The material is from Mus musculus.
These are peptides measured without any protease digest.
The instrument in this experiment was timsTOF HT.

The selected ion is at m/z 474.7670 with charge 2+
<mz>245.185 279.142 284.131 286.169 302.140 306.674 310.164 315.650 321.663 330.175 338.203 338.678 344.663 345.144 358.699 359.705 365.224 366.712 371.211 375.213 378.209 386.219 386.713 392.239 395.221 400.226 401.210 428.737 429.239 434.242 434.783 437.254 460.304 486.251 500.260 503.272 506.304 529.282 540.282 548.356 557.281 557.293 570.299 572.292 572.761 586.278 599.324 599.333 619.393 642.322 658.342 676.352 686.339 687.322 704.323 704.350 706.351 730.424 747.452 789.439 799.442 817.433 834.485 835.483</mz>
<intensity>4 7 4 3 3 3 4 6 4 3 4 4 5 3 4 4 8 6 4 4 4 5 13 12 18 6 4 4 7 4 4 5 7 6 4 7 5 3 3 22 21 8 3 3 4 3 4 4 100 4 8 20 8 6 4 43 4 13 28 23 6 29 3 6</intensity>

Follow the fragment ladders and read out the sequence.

Taking the precursor at m/z 474.7670 with its charge of 2+, we get a neutral mass of 947.519 Da.

The y ladder begins at 19.018 (water plus a proton) and is read from the C-terminus:
y2 245.185: +226.167 = a gap consistent with L/I + L/I
y4 548.356: +303.171 = a gap that fits F + R (order open)
y5 619.393: +71.037 = A
y6 747.452: +128.059 = Q
y7 834.485: +87.033 = S
Last y ion to whole peptide (MH+): 114.04 = a gap consistent with N, or G + G

b-ion ladder, read starting at the N-terminus, from a single proton (1.007):
b? 557.281: +556.274 = a stretch of undetermined residues
b? 704.350: +147.069 = F
b? 817.433: +113.083 = L/I
How far from the last b ion to MH+ minus water? 113.08 = L/I

Between the cleavages of b 557.281 and y 548.356, by the precursor mass: 156.10 = R

The steps fix [114.04 Da]SQARFLL, where a mass stands for residues that they leave open. Any L could be I.

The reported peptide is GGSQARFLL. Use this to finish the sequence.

114.04 = GG (calculated 114.043)
Whole peptide: calculated 947.519 Da, measured 947.519.

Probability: 0.99
Identified fragments: 619.393 [y5] | 704.350 [b7] | 817.433 [b8] | 747.452 [y6] | 789.439 [a8] | 548.356 [y4] | 557.281 [b6] | 676.352 [a7] | 730.424 [y6-NH3] | 686.339 [b7-H2O] | 503.272 [int(QARF)] | 279.142 [b6++] | 687.322 [b7-NH3] | 437.254 [y8-H2O++] | 375.213 [int(ARF)] | 245.185 [y2] | 834.485 [y7] | 529.282 [a6]